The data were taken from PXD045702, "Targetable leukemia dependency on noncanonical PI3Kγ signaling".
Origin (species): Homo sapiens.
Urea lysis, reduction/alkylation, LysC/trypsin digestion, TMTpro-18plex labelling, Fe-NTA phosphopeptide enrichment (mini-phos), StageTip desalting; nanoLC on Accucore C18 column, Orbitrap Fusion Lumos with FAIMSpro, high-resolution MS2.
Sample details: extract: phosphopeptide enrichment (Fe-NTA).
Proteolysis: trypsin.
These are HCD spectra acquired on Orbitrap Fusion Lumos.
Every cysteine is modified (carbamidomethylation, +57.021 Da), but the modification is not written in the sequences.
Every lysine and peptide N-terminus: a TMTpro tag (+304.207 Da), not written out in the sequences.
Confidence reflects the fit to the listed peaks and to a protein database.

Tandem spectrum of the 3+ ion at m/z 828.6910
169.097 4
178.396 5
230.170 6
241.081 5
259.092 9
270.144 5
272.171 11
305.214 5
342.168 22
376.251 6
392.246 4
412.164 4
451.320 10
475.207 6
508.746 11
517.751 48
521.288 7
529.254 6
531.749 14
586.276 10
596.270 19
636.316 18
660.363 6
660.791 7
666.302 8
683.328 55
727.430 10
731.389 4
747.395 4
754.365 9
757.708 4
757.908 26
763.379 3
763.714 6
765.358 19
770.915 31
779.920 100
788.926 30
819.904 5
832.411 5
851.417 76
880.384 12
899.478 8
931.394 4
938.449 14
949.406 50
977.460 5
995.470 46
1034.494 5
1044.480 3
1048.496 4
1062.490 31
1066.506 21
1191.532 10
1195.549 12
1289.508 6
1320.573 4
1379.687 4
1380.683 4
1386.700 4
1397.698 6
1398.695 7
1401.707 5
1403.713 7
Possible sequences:
1. SEDEDS(ph)LEEAGSPAPGPCPR 99%
Modifications: phosphorylation on S6
Formula: C92[13C]7H156N25[15N]2O43PS
Matched intensity: 53%
Cleavages seen: 15 of 19
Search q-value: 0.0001
Species: Homo sapiens
Observed mass: 2483.051 Da
Residues whose order the peaks leave open: S6-E8, P17-C18, P19-R20
Annotation: [(851.417, "y8"), (683.328, "y6"), (949.406, "b6-98"), (995.470, "y10"), (1062.490, "b7-98"), (342.168, "y6^2+"), (1066.506, "y11"), (765.358, "b4"), (636.316, "b3"), (938.449, "y9"), (880.384, "b5"), (1195.549, "y12"), (272.171, "y2"), (586.276, "y5"), (1191.532, "b8-98"), (259.092, "internal EE"), (754.365, "y7"), (666.302, "y6-17"), (521.288, "b2"), (529.254, "y4"), (1289.508, "b8"), (241.081, "internal EE-18"), (977.460, "y10-18"), (305.214, "tag ion"), (169.097, "internal PA"), (1048.496, "y11-18"), (412.164, "internal PGPC"), (392.246, "b1"), (1320.573, "b9-98")]